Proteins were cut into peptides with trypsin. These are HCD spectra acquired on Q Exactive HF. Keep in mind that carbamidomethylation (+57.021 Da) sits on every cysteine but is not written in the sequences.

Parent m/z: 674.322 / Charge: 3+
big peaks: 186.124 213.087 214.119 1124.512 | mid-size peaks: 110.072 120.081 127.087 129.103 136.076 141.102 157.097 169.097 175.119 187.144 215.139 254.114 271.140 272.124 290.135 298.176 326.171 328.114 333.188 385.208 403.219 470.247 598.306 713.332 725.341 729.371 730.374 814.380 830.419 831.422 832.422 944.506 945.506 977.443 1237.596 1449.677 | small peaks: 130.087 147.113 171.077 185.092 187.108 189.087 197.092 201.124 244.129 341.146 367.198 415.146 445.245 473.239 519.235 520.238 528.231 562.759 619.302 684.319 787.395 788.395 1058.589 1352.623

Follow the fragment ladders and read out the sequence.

Given a precursor m/z of 674.322 and a charge of 3+, the neutral mass equals 2019.944 Da.

y series, C-terminal end first, starting from the mass of water plus a proton (19.018):
y1 175.119: +156.101 = R
y3 333.188: +158.069 = maybe A + S, or G + T; order not shown
y4 470.247: +137.059 = H
y5 598.306: +128.059 = Q
y6 713.332: +115.026 = D
y7 814.380: +101.048 = T
y8 977.443: +163.063 = Y
y9 1124.512: +147.069 = F
y10 1237.596: +113.084 = L/I
y11 1352.623: +115.027 = D
y12 1449.677: +97.054 = P
The whole peptide (MH+) lies 571.27 above the last y ion, matching a stretch of undetermined residues

b series (read from the N-terminus; start 1.007, a proton):
b2 214.119: +213.112 = maybe G + R, or N + V; order not shown
b3 271.140: +57.021 = G

Across the two ladders, b 271.140 to the complement of y 1449.677: 301.14 = a stretch of undetermined residues

Combined: [gap 213.112]G[gap 301.14]PDLFYTDQH[gap 158.069]R. These steps give only the mass of each gap. Mass does not tell L from I, so L stands for either.

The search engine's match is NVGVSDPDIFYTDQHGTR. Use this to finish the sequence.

NV weighs 213.111, for the gap of 213.112.
VSD weighs 301.127, for the gap of 301.14.
GT weighs 158.069, for the gap of 158.069.
The whole peptide comes to 2019.929 Da, against 2019.944 measured.

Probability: 0.99
Peak assignments: {"110.072": "immonium H", "120.081": "immonium F", "129.103": "int(VG-CO)", "136.076": "immonium Y", "157.097": "int(VG)", "169.097": "int(VS-H2O)", "175.119": "y1", "185.092": "int(DP-CO)", "186.124": "a2", "187.108": "int(VS)", "197.092": "b2-NH3", "213.087": "int(DP)", "214.119": "b2", "244.129": "int(GVS)", "254.114": "b3-NH3", "271.140": "b3", "326.171": "int(PDI)", "328.114": "int(DPD)", "333.188": "y3", "415.146": "int(SDPD)", "470.247": "y4", "473.239": "int(PDIF)", "562.759": "y9(2+)", "598.306": "y5", "619.302": "y10(2+)", "713.332": "y6", "725.341": "y12(2+)", "814.380": "y7", "977.443": "y8", "1124.512": "y9", "1237.596": "y10", "1352.623": "y11", "1449.677": "y12"}